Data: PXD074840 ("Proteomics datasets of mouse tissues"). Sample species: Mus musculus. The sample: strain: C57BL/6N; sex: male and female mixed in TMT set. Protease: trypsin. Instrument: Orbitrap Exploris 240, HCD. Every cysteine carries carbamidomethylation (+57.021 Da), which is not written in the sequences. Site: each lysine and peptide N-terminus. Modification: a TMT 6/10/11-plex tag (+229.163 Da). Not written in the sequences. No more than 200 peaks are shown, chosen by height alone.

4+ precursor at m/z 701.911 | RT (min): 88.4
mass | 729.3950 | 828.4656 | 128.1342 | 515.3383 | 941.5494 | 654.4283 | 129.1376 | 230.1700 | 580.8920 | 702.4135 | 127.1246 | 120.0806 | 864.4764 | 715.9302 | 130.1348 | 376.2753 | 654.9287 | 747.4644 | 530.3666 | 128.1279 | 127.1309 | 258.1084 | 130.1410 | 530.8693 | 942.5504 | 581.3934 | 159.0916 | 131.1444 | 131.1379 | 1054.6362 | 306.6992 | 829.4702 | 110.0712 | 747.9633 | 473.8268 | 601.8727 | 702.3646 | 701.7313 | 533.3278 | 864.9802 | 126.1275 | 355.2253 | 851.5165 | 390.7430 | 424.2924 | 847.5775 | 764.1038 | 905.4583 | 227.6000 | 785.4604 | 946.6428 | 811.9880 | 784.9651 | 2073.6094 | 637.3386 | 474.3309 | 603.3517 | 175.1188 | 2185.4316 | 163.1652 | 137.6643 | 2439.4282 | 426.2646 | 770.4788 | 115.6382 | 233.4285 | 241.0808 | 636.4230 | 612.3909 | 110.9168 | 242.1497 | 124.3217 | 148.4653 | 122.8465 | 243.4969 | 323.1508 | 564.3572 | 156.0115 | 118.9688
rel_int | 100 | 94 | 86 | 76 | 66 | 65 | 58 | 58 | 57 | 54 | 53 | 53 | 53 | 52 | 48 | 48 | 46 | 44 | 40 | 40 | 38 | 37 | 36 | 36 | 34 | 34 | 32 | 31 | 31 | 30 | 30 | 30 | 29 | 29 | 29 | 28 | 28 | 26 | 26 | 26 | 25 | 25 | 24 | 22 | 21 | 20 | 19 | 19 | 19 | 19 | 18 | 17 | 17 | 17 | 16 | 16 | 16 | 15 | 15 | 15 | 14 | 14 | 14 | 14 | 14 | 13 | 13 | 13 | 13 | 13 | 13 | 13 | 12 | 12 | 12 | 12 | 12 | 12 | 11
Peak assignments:
376.2753,y1
636.4230,y3
601.8727,y8++
715.9302,y10++
864.4764,y12++
764.1038,y18+++
515.3383,b3
612.3909,b4
851.5165,b7
110.0712,imm. H
120.0806,imm. F
230.1700,whole tag
126.1275,tag reporter
127.1246,tag reporter
127.1309,tag reporter
128.1279,tag reporter
128.1342,tag reporter
129.1376,tag reporter
130.1348,tag reporter
130.1410,tag reporter
131.1379,tag reporter
131.1444,tag reporter
864.9802,y12++ iso1
Top candidate: LTAPPAALLCHLDEALRPLFK (90%)
Chemical formula: C124[13C]8H216N30[15N]2O32S; Calculated mass: 2803.6188 Da; Bonds covered: 8 of 20; Organism: Mus musculus; Precursor neutral mass: 2803.615 Da